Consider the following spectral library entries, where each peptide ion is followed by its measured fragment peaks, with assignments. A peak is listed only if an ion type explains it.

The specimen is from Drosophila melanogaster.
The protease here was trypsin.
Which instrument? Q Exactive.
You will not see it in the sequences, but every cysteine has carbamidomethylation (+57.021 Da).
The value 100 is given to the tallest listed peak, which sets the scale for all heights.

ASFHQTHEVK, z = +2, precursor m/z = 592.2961
84.0810; 46 imm K-NH3,
110.0715; 70 imm H,
120.0807; 87 imm F,
129.1024; 68 y1-H2O,
130.0865; 42 y1-NH3,
147.1126; 87 y1,
159.0764; 10 b2,
246.1804; 91 y2,
285.1333; 8 int FH,
288.1340; 8 b3-H2O,
357.2128; 19 y3-H2O,
375.2217; 22 y3,
405.1885; 31 b7^2+,
415.2068; 21 a4,
439.7271; 77 y7^2+,
443.2030; 23 b4,
469.7090; 100 b8^2+,
512.2852; 17 y4,
513.2625; 31 y8^2+,
556.7739; 32 y9^2+,
571.2591; 20 b5,
583.2927; 47 prec-H2O^2+,
613.3297; 40 y5,
672.3066; 9 b6,
724.3594; 8 y6-NH3,
741.3845; 52 y6,
809.3680; 17 b7,
878.4496; 47 y7,
910.4167; 11 a8,
938.4160; 45 b8,
1037.4713; 9 b9
How sure: high, 99%